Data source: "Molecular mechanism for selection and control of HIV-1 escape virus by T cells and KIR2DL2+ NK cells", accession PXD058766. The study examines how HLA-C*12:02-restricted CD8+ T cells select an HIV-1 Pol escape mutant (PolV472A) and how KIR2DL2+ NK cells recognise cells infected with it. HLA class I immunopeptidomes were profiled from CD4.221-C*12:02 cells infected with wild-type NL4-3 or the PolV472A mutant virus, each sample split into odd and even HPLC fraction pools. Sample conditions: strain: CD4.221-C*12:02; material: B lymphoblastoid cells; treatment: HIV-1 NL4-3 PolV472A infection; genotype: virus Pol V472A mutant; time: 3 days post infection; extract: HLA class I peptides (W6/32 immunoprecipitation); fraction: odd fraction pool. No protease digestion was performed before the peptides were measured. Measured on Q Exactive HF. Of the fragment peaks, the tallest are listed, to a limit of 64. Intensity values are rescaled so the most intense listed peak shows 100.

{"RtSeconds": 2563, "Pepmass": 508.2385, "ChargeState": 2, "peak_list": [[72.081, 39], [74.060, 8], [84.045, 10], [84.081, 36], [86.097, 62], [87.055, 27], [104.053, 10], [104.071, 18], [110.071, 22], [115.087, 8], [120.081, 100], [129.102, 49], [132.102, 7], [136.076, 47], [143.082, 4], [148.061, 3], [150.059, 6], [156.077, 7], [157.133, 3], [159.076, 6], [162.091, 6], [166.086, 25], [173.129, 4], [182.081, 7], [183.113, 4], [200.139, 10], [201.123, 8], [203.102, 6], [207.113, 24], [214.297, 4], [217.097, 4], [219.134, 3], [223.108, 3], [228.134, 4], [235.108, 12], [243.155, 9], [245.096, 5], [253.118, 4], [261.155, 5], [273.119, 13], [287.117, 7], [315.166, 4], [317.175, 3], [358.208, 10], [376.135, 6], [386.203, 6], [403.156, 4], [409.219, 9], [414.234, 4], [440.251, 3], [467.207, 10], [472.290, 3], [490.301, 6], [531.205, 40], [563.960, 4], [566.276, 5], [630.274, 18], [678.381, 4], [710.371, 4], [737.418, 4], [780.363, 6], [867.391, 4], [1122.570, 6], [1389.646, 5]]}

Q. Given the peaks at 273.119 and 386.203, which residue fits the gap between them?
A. Taking the difference yields 113.084, in agreement with leucine or isoleucine (L/I), residue mass 113.084.

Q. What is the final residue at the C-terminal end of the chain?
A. Histidine, written H.

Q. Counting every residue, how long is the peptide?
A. Length: 9 residues.

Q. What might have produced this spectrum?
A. ASNIVPM[Oxidation]MH
Estimated confidence: 95%

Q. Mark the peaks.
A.
72.081	imm(V)
86.097	imm(L/I)
87.055	imm(N)
104.053	imm(M)
110.071	imm(H)
156.077	y1
159.076	b2
273.119	b3
287.117	y2
315.166	SNI internal
358.208	a4
376.135	PM[Oxidation]M internal
386.203	b4
414.234	SNIV internal
467.207	y4-CH4SO
531.205	y4
566.276	y5-CH4SO
630.274	y5

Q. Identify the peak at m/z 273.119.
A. The peak at m/z 273.119 is the ion b3, which here means the first 3 residues (ASN), charge 1+.

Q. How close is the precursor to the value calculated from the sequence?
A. The calculated m/z comes out at 508.2386, for an error of -0.2 ppm.

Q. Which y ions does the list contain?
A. y1, y2, y4 and y5.

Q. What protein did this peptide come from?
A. Muscleblind-like protein 3 (MBNL3, Q9NUK0, Homo sapiens), residues 316 to 324.